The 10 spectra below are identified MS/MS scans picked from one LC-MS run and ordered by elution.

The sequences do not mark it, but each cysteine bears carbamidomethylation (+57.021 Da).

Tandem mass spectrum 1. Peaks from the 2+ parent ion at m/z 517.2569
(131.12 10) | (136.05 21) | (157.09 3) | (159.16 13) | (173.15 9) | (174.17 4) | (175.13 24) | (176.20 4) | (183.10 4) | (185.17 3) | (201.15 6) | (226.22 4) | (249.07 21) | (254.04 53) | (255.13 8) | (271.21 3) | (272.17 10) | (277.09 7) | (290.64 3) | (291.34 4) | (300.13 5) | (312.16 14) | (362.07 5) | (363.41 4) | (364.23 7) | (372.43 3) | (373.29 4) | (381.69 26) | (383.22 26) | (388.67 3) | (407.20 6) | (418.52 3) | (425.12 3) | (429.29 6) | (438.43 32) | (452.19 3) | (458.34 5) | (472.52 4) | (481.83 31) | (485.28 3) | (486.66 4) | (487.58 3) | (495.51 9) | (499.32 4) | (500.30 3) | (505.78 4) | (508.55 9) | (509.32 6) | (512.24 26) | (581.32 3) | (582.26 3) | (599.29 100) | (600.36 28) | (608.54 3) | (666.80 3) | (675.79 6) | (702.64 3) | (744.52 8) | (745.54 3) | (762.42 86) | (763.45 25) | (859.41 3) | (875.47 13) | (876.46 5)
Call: ASLYSEAHR (99%)
Monoisotopic mass: 1032.4989 Da
Precursor mass error: +0.4 ppm
Annotation: [(131.12, "a2+"), (136.05, "imm Y"), (157.09, "y1-H2O+"), (159.16, "b2+"), (175.13, "y1+"), (254.04, "b3-H2O+"), (272.17, "b3+"), (300.13, "y5++"), (312.16, "y2+"), (381.69, "y6++"), (383.22, "y3+"), (407.20, "a4+"), (438.43, "y7++"), (481.83, "y8++"), (508.55, "prec-H2O++"), (512.24, "y4+"), (581.32, "y5-H2O+"), (599.29, "y5+"), (600.36, "y5+ isotope"), (762.42, "y6+"), (763.45, "y6+ isotope"), (859.41, "b8+"), (875.47, "y7+"), (876.46, "y7+ isotope")]

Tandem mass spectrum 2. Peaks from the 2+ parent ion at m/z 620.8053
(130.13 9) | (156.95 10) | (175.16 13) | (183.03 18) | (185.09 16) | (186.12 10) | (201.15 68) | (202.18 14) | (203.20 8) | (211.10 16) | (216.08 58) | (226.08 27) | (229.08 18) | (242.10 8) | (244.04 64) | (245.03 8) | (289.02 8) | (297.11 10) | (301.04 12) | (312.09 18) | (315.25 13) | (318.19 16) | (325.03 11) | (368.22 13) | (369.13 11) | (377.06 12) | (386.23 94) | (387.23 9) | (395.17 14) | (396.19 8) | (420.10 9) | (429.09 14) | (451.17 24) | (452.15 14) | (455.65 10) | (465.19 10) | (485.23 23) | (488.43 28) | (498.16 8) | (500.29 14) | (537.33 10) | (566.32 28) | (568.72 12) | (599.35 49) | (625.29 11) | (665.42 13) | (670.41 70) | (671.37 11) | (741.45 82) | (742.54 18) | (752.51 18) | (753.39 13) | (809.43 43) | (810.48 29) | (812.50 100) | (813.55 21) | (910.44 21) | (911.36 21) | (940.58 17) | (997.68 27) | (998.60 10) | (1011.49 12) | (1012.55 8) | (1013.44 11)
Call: NEGQAAANVPNR (99%)
Monoisotopic mass: 1239.5956 Da
Precursor mass error: +0.4 ppm
Annotation: [(175.16, "y1+"), (216.08, "a2+"), (226.08, "b2-H2O+"), (244.04, "b2+"), (289.02, "y2+"), (301.04, "b3+"), (368.22, "y3-H2O+"), (386.23, "y3+"), (387.23, "y3+ isotope"), (429.09, "b4+"), (485.23, "y4+"), (500.29, "b5+"), (599.35, "y5+"), (625.29, "b7-NH3+"), (670.41, "y6+"), (671.37, "y6+ isotope"), (741.45, "y7+"), (742.54, "y7+ isotope"), (812.50, "y8+"), (813.55, "y8+ isotope"), (940.58, "y9+"), (997.68, "y10+"), (998.60, "y10+ isotope")]

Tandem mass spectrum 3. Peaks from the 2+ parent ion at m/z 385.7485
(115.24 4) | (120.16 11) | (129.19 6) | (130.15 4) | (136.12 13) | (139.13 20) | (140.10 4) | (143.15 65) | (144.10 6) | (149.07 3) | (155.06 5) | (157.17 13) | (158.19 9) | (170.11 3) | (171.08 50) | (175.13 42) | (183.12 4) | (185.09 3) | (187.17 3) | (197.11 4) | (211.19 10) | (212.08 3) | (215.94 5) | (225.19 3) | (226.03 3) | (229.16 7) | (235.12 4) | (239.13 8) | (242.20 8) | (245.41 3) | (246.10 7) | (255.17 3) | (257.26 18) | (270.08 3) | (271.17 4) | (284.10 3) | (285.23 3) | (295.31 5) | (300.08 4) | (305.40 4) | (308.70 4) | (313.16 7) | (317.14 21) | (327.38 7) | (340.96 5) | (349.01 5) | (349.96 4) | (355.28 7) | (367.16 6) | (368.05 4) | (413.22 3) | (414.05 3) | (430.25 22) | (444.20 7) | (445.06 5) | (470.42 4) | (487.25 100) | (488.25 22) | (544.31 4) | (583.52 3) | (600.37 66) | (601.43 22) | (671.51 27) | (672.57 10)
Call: VALGLAAR (99%)
Monoisotopic mass: 769.4810 Da
Precursor mass error: +1.8 ppm
Annotation: [(143.15, "a2+"), (157.17, "y1-H2O+"), (171.08, "b2+"), (175.13, "y1+"), (246.10, "y2+"), (284.10, "b3+"), (317.14, "y3+"), (413.22, "y4-NH3+"), (430.25, "y4+"), (487.25, "y5+"), (488.25, "y5+ isotope"), (600.37, "y6+"), (601.43, "y6+ isotope"), (671.51, "y7+"), (672.57, "y7+ isotope")]

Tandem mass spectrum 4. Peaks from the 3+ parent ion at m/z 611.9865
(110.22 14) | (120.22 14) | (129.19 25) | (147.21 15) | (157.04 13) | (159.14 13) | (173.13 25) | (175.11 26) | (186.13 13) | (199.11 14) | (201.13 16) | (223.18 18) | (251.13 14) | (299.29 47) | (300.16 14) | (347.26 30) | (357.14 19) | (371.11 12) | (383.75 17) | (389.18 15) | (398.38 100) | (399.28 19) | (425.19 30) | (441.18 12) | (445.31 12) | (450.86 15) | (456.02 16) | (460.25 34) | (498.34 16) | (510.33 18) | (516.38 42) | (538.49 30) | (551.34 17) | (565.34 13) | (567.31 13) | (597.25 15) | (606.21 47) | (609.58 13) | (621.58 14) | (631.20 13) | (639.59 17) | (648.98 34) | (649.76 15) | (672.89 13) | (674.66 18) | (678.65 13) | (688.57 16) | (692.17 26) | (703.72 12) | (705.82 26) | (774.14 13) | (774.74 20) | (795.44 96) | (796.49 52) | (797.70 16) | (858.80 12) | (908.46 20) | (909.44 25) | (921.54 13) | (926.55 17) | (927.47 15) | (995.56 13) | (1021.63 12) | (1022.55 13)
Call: STVHIATESLPTHIGDR (99%)
Monoisotopic mass: 1832.9381 Da
Precursor mass error: -0.2 ppm
Annotation: [(110.22, "imm H"), (175.11, "y1+"), (299.29, "y5++"), (347.26, "y3+"), (398.38, "y7++"), (425.19, "b4+"), (460.25, "y4+"), (498.34, "y9++"), (516.38, "y14+++"), (538.49, "b5+"), (597.25, "y5+"), (606.21, "prec-H2O+++"), (648.98, "y12++"), (774.14, "y14++"), (795.44, "y7+"), (796.49, "y7+ isotope"), (908.46, "y8+"), (926.55, "b9+"), (995.56, "y9+")]

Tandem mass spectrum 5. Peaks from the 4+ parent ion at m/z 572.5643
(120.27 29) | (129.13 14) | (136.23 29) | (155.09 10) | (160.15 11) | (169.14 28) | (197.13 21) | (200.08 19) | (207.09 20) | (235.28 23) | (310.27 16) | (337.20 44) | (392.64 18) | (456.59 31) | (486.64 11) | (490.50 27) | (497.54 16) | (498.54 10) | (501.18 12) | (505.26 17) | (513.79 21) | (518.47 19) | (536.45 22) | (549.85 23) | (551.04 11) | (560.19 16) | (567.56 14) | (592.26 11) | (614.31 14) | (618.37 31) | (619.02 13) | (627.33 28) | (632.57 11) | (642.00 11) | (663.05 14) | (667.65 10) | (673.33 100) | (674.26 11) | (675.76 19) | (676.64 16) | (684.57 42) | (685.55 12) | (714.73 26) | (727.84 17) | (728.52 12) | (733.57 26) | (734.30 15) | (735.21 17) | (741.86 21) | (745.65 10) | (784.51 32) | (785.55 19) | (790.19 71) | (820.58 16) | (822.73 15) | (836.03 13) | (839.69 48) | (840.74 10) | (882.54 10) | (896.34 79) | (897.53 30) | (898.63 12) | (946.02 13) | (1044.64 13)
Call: GAATPVLVIDDHPIVLQGCRR (99%)
Monoisotopic mass: 2286.2267 Da
Precursor mass error: +0.6 ppm
Annotation: [(129.13, "b2+"), (200.08, "b3+"), (549.85, "y9++"), (560.19, "y14+++"), (618.37, "y10++"), (675.76, "y11++"), (733.57, "y12++"), (790.19, "y13++"), (839.69, "y14++"), (896.34, "y15++"), (946.02, "y16++"), (1044.64, "y18++")]

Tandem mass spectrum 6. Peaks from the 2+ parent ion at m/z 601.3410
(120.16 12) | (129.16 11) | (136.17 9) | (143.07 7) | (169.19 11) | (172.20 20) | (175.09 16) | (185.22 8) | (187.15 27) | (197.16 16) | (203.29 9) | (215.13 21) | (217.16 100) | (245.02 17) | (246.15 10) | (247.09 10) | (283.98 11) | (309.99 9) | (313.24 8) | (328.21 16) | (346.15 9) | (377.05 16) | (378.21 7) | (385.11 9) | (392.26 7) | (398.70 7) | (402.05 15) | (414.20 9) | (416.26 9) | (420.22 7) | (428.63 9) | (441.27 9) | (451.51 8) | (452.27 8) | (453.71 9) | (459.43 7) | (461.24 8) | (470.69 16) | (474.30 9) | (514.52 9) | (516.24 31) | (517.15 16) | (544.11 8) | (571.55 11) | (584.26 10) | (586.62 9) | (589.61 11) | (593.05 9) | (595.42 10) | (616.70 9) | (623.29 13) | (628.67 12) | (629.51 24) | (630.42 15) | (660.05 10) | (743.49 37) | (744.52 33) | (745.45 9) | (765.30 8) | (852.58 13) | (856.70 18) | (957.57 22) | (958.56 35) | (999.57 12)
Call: MLTLNLNGVAR (99%)
Monoisotopic mass: 1200.6649 Da
Precursor mass error: +2.1 ppm
Annotation: [(175.09, "y1+"), (217.16, "a2+"), (245.02, "b2+"), (328.21, "b3-H2O+ or y3-NH3+"), (346.15, "b3+"), (402.05, "y4+"), (441.27, "b4-H2O+"), (459.43, "b4+"), (516.24, "y5+"), (629.51, "y6+"), (743.49, "y7+"), (957.57, "y9+")]

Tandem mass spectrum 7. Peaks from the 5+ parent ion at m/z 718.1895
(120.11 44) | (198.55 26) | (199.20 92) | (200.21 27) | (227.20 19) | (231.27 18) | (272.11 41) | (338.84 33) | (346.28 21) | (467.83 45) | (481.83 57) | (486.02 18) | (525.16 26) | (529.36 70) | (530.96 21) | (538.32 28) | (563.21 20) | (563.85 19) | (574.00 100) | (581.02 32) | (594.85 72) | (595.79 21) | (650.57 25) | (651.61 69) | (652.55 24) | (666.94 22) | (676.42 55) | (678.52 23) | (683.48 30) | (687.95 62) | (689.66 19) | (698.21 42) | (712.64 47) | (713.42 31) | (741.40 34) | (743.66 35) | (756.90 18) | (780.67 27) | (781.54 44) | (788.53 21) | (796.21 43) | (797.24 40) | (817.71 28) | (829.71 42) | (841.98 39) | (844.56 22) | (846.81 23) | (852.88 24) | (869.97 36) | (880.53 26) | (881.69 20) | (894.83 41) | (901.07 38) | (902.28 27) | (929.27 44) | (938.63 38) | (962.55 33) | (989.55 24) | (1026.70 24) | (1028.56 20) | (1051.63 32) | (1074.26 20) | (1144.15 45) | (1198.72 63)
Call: LIAGLDRPSAGHIALDGEPITGPHPGVGLVFQEPR (90%)
Monoisotopic mass: 3585.9056 Da
Precursor mass error: +1.5 ppm
Annotation: [(120.11, "imm F"), (199.20, "a2+"), (227.20, "b2+"), (272.11, "y2+"), (338.84, "y5++"), (529.36, "y4+"), (594.85, "b12++"), (651.61, "b13++"), (676.42, "y5+"), (743.66, "b15++"), (796.21, "y15++"), (829.71, "b17++"), (901.07, "y17++"), (1026.70, "y9-H2O+"), (1051.63, "b11+ or y20++"), (1198.72, "y11+")]

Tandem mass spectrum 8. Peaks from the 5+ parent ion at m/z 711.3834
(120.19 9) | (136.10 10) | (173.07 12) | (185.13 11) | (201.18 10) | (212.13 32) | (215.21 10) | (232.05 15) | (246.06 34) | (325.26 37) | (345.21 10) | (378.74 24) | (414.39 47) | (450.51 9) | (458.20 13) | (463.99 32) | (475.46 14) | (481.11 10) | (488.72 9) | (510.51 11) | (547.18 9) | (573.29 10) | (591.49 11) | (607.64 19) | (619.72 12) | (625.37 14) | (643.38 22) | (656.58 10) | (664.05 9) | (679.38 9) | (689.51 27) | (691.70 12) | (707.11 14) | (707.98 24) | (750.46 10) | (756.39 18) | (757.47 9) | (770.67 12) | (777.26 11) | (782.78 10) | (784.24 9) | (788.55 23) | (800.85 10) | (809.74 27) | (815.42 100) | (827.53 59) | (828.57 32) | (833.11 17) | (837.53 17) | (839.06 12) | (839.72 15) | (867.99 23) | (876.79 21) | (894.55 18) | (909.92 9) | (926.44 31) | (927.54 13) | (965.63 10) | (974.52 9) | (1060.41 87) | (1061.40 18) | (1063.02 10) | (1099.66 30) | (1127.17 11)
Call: HGFTSLLAVIAPNLPCKPNTLMFNKVTINDAR (90%)
Monoisotopic mass: 3551.8745 Da
Precursor mass error: +1.7 ppm
Annotation: [(120.19, "imm F"), (246.06, "y2+"), (345.21, "y6++"), (378.74, "b7++"), (414.39, "b8++"), (458.20, "y4-NH3+"), (463.99, "b9++"), (475.46, "y4+"), (607.64, "b17+++"), (625.37, "b6-H2O+"), (643.38, "b6+"), (689.51, "y6+"), (707.98, "prec-H2O^5"), (756.39, "b7+"), (757.47, "b7+ isotope"), (788.55, "y7+"), (815.42, "y21+++"), (827.53, "b8+"), (828.57, "b8+ isotope"), (837.53, "b16-H2O++"), (839.06, "y22+++"), (876.79, "y23+++"), (926.44, "b9+"), (927.54, "b9+ isotope"), (1060.41, "y18++")]

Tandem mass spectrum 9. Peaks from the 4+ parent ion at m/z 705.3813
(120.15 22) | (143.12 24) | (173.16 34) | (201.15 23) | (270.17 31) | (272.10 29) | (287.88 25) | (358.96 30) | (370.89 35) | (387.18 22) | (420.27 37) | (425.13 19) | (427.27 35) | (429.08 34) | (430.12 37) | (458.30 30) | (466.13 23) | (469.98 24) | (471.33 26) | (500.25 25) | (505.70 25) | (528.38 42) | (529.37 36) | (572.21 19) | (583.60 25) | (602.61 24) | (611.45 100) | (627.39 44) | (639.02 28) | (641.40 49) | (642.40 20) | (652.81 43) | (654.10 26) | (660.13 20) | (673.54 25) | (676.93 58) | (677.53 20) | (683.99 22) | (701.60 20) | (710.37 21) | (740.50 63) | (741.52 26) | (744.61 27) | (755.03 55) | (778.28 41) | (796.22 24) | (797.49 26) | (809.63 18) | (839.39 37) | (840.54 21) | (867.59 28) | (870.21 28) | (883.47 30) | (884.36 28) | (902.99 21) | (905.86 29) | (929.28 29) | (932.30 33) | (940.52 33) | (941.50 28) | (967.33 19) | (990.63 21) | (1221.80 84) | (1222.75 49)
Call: VTDIVVIVVAADDGVMPQTVEAIQHAK (99%)
Monoisotopic mass: 2817.4946 Da
Precursor mass error: +0.5 ppm
Annotation: [(173.16, "a2+"), (201.15, "b2+"), (429.08, "b4+"), (469.98, "b9++"), (528.38, "b5+"), (611.45, "y11++"), (627.39, "b6+"), (676.93, "y12++"), (740.50, "b7+"), (741.52, "b7+ isotope"), (755.03, "y14++"), (796.22, "y7+"), (839.39, "b8+ or b17-H2O++"), (870.21, "y16++"), (902.99, "b18-H2O++"), (905.86, "y17++"), (990.63, "y19++"), (1221.80, "y11+"), (1222.75, "y11+ isotope")]

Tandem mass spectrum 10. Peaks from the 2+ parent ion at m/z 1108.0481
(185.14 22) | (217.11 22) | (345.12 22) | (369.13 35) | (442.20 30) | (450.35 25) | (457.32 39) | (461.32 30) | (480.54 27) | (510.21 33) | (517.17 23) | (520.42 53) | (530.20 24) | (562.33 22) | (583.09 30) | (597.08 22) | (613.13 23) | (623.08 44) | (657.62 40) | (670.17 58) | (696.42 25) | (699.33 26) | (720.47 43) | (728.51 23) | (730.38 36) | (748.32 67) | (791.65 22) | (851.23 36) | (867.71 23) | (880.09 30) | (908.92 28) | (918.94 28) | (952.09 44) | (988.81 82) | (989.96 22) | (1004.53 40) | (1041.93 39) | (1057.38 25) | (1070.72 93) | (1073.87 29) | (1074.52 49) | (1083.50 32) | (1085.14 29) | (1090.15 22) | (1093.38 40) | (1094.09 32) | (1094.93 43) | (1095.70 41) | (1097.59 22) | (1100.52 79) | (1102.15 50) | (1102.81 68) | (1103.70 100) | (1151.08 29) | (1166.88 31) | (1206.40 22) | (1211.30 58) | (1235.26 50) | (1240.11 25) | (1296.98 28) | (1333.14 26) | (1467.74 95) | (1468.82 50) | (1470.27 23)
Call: AEGDDLFPGFAPLWIEGPAGR (90%)
Monoisotopic mass: 2214.0746 Da
Precursor mass error: +3.2 ppm
Annotation: [(345.12, "a4+"), (457.32, "y5+"), (583.09, "b6-H2O+"), (657.62, "y12++"), (699.33, "y7+"), (730.38, "b7-H2O+"), (748.32, "b7+"), (1166.88, "y11+"), (1467.74, "y14+"), (1468.82, "y14+ isotope")]

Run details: The sample was prepared from Methylorubrum extorquens PA1. The sample: strain: PA1; material: bacterial cells. Protease for the digest: trypsin. Instrument used: Orbitrap Fusion. Fragmentation used: HCD. Fragment tolerance: 0.5 m/z.